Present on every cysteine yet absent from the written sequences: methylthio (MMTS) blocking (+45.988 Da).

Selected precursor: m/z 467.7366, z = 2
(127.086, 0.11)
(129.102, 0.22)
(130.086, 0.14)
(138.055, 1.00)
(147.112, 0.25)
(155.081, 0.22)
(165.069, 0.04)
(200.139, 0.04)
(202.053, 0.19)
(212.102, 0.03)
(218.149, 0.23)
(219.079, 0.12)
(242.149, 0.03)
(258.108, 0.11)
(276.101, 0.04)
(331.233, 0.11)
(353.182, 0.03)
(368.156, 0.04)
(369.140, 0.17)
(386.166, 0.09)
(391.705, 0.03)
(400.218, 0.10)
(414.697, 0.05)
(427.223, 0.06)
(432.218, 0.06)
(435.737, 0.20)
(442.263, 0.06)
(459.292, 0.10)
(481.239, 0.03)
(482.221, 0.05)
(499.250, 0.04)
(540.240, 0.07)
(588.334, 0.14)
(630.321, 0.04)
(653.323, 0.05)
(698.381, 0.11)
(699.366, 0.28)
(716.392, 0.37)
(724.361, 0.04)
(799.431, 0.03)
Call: AM[Oxidation]QEQLAK, 0.99
Elemental formula: C38H67N11O14S; Calculated mass: 933.4590 Da; Precursor error: -0.3 ppm; Intensity explained: 61%; Order not fixed by the main ion series: none
Peak labels:
(127.086, 0.11) <?>
(129.102, 0.22) <y1-18>
(130.086, 0.14) <y1-17>
(138.055, 1.00) <?>
(147.112, 0.25) <y1>
(155.081, 0.22) <b2-64>
(165.069, 0.04) <?>
(200.139, 0.04) <y2-18>
(202.053, 0.19) <?>
(212.102, 0.03) <?>
(218.149, 0.23) <y2>
(219.079, 0.12) <b2>
(242.149, 0.03) <?>
(258.108, 0.11) <?>
(276.101, 0.04) <?>
(331.233, 0.11) <y3>
(353.182, 0.03) <?>
(368.156, 0.04) <int. QEQ-18>
(369.140, 0.17) <?>
(386.166, 0.09) <int. QEQ>
(391.705, 0.03) <?>
(400.218, 0.10) <y7-64^2+>
(414.697, 0.05) <?>
(427.223, 0.06) <?>
(432.218, 0.06) <y7^2+>
(435.737, 0.20) <precursor-64^2+>
(442.263, 0.06) <y4-17>
(459.292, 0.10) <y4>
(481.239, 0.03) <?>
(482.221, 0.05) <?>
(499.250, 0.04) <int. QEQL>
(540.240, 0.07) <b5-64>
(588.334, 0.14) <y5>
(630.321, 0.04) <?>
(653.323, 0.05) <b6-64>
(698.381, 0.11) <y6-18>
(699.366, 0.28) <y6-17>
(716.392, 0.37) <y6>
(724.361, 0.04) <b7-64>
(799.431, 0.03) <y7-64>

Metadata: The sample was prepared from Marchantia polymorpha. Enzyme: trypsin. How were the spectra acquired? On Orbitrap Exploris 480, using HCD.